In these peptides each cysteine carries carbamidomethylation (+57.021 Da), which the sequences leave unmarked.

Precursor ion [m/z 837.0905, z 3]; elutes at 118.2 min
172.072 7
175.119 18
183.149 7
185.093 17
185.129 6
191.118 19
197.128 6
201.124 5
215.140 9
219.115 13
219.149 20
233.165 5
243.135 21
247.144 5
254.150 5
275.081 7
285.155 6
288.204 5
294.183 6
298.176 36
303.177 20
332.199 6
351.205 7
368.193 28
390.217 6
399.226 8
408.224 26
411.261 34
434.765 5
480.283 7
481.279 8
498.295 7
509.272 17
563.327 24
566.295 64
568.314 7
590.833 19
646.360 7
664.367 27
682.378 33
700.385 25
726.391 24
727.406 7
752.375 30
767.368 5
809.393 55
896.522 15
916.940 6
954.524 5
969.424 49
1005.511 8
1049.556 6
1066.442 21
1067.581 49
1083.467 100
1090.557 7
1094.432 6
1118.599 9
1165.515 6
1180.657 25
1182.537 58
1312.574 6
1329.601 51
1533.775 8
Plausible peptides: {"SPILSTTPVGNIFVNCGWGTGGFK": 0.99}
Modified residues: only the fixed ones
Molecular formula: C114H173N29O33S
Calculated mass: 2508.2471 Da
Precursor mass error: +1.0 ppm
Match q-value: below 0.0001
Protein match: Sarcosine oxidase subunit beta (Pden_0512, A1AZD0)
Location: 354-377
Neutral mass: 2508.250 Da
Residues whose order the peaks leave open: S1-P2, P8-N11, F23-K24
What each peak is: 172.07 = int. GN; 185.09 = b2; 197.13 = int. PV; 201.12 = int. LS; 219.15 = int. FV-CO; 247.14 = int. FV; 254.15 = int. PVG; 275.08 = int. NC; 285.16 = int. GNI; 294.18 = y2; 298.18 = b3; 351.21 = y3; 368.19 = int. PVGN; 390.22 = y4-H2O; 399.23 = int. TTPV; 408.22 = y4; 411.26 = b4; 480.28 = b5-H2O; 481.28 = int. PVGNI; 498.30 = b5; 509.27 = y5; 566.30 = y6; 682.38 = b7-H2O; 700.39 = b7; 752.38 = y7; 809.39 = y8; 969.42 = y9; 1049.56 = b11-H2O; 1066.44 = y10-NH3; 1067.58 = b11; 1083.47 = y10; 1165.52 = y11-NH3; 1180.66 = b12; 1182.54 = y11; 1312.57 = y12-NH3; 1329.60 = y12

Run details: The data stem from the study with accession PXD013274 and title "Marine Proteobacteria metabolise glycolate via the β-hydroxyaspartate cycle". The sample was prepared from Paracoccus denitrificans PD1222. The study asks how marine Proteobacteria assimilate glyoxylate derived from glycolate, and proposes the β-hydroxyaspartate cycle. The proteome of Paracoccus denitrificans grown on glycolate was compared with growth on succinate, with four replicate cultures per carbon source. The sample: strain: PD1222; material: cells; time: mid-exponential phase; extract: SDS lysate, tryptic peptides (SP3). The protease used was trypsin. Recorded on Q Exactive.